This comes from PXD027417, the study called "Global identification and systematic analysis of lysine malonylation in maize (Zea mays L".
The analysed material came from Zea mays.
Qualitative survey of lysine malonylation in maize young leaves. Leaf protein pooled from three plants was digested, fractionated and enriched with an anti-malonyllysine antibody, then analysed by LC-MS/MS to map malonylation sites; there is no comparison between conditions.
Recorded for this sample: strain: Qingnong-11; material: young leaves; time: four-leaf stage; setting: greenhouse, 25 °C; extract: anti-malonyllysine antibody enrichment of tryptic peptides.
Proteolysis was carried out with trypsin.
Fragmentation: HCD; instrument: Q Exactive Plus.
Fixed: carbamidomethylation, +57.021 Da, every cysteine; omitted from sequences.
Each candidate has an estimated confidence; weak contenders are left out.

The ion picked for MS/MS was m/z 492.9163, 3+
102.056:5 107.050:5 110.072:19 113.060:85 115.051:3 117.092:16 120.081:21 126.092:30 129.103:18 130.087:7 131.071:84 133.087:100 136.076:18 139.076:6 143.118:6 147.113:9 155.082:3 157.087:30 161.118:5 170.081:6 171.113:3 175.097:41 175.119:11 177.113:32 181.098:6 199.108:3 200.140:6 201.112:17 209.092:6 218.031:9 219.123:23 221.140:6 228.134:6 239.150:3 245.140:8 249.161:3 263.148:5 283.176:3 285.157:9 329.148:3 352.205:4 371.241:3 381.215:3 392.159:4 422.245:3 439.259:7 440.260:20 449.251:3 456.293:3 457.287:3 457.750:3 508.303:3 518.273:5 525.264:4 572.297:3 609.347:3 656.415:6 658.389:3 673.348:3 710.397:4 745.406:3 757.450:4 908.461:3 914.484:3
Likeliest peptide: EPNNLYNIHSFK as its M+1 isotope
Confidence: strong
PTMs: none; Formula: C67H98N18O20; Calculated mass: 1474.7205 Da; Share of listed intensity explained: 15%; Cleavages seen: 5 of 11; Order not shown by the fragments: E1-L5, N7-I8, S10-F11
Matched peaks: 102.056 -> a1; 110.072 -> Imm-H; 120.081 -> Imm-F; 129.103 -> y1-H2O; 130.087 -> y1-NH3; 136.076 -> Imm-Y; 147.113 -> y1; 199.108 -> a2; 209.092 -> b2-H2O; 381.215 -> y3; 518.273 -> y4; 745.406 -> y6; 908.461 -> y7